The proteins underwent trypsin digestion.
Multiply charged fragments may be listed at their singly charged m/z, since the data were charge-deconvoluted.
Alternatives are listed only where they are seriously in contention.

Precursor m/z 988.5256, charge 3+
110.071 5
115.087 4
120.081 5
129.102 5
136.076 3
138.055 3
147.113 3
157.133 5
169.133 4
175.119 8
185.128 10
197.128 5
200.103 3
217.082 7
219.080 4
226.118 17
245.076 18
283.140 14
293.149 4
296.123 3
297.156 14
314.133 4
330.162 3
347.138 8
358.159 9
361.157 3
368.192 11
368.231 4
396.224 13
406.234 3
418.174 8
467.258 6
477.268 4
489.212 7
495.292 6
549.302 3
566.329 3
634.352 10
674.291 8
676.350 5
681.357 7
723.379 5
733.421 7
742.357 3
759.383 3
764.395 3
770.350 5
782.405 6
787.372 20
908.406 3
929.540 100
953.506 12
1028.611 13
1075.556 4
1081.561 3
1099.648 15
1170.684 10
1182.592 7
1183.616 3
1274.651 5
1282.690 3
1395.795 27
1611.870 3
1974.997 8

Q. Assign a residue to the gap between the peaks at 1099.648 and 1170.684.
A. The peaks are 71.036 apart, matching alanine (A) with residue mass 71.037.

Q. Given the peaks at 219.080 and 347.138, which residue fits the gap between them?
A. Gap 128.058: glutamine (Q), residue mass 128.059.

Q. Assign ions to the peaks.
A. internal-VP-CO = 169.133, y1+ = 175.119, internal-VP = 197.128, internal-QA = 200.103, internal-DT = 217.082, b2+ = 219.080, internal-PQ = 226.118, b3-CH4SO+ = 283.140, internal-DTP-H2O = 296.123, internal-PQA = 297.156, internal-DTP = 314.133, b3+ = 347.138, internal-PQAA = 368.192, internal-GQIP = 396.224, b4+ = 418.174, internal-PQAAV = 467.258, b5+ = 489.212, internal-PANIV = 495.292, internal-PANIVA = 566.329, y6+ = 634.352, b7+ = 674.291, b8-CH4SO+ = 723.379, y7+ = 733.421, a8+ = 759.383, b8-NH3+ = 770.350, b8+ = 787.372, y9+ = 929.540, y10+ = 1028.611, y11+ = 1099.648, y12+ = 1170.684, b12+ = 1182.592, y14+ = 1395.795, y16+ = 1611.870

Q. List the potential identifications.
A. AM(ox)QAAGQIPANIVADTPQAAVPVVGSTITR (firm)

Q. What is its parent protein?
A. Splicing factor U2AF subunit (LOC118264177, A0A2H1V9C0, Spodoptera frugiperda), residues 69 to 98 (shared; other genes: 1).

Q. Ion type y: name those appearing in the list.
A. y1, y6, y7, y9, y10, y11, y12, y14 and y16.

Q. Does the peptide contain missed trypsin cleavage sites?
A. None were missed.

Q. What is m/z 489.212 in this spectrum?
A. m/z 489.212: b5+, the first 5 residues (AMQAA), charge 1+.